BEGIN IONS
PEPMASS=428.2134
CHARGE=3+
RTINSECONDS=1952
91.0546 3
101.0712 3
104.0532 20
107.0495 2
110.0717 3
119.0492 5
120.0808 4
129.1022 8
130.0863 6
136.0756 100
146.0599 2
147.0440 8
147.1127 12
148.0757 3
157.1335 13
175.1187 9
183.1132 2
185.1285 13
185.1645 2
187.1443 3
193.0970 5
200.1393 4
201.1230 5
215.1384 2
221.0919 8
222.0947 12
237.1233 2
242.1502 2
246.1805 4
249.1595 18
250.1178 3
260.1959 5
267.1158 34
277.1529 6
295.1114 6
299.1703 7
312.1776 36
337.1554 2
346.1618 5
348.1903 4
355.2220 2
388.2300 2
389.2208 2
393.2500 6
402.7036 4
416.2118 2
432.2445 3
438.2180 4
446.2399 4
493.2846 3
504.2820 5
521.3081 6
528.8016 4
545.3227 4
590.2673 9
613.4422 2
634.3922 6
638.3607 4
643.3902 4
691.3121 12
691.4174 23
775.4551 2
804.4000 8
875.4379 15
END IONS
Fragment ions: imm(M) = 104.0532; imm(H) = 110.0717; imm(Y) = 136.0756; int IA-28 = 157.1335; y1 = 175.1187; int IA = 185.1285; int LT-28 = 187.1443; int LT = 215.1384; int YI-28 = 249.1595; a2 = 267.1158; int YI = 277.1529; b2 = 295.1114; y2 = 312.1776; y5-18(2+) = 337.1554; y5(2+) = 346.1618; int YIA = 348.1903; y6(2+) = 402.7036; y7(2+) = 438.2180; y4 = 590.2673; y5 = 691.3121; y6 = 804.4000; y7 = 875.4379
Candidates, best first:
* MYIALTYDHR: secure, 99%
Modified residues: none
Formula: C58H87N15O16S
Precursor mass error: +0.6 ppm
Intensity explained: 62%
Bond coverage: 7 of 9
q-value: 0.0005
Species: Psylliodes chrysocephalus
Precursor neutral mass: 1281.618 Da

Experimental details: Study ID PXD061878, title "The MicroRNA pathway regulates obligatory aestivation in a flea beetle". Source organism: Psylliodes chrysocephalus. Recorded for this sample: material: whole body, adult females (pool of 4). Proteins were subjected to digestion with trypsin. Acquisition details: instrument Q Exactive, fragmentation HCD.